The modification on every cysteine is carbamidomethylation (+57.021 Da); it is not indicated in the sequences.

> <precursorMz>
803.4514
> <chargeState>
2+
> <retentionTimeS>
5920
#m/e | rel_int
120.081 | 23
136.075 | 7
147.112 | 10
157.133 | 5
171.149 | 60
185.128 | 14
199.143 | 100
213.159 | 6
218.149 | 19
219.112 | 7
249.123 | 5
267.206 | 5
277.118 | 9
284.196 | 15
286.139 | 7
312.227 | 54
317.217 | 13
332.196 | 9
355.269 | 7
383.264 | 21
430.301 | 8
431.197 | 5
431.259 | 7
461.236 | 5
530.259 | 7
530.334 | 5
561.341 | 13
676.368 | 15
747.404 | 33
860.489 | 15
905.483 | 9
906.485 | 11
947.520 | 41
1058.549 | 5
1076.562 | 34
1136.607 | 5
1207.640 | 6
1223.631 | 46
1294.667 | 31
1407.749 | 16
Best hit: VVLAFESIADMLVAK (near certain, 99%)
Modifications: none
Theoretical neutral mass: 1604.8848 Da
Precursor error: +2.2 ppm
Explained intensity: 91%
Cleavages seen: 13 of 14
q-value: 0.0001
Neutral mass: 1604.888 Da
Matched peaks:
imm F	120.081
y1+	147.112
int LA-CO	157.133
a2+	171.149
int LA	185.128
b2+	199.143
int VL	213.159
y2+	218.149
int AF	219.112
int FE-CO	249.123
int FE	277.118
int VLA	284.196
b3+	312.227
y3+	317.217
int LAF	332.196
a4+	355.269
b4+	383.264
y4+	430.301
int IADM	431.197
int LAFE	461.236
b5+	530.334
y5+	561.341
y6+	676.368
y7+	747.404
y8+	860.489
y9+	947.520
y10-H2O+	1058.549
y10+	1076.562
y11+	1223.631
y12+	1294.667
y13+	1407.749

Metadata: Sample from Marchantia polymorpha. The sample: run type: fraction series; material: thallus with rhizoids; pooled conditions: Tak-1, Tak-2, Mpfer-1, Mpmri-1; extract: strong cation exchange fractionation; fraction: SCX fraction 7. The protein sample was treated with trypsin for digestion. Spectra from Q Exactive Plus, fragmentation method HCD.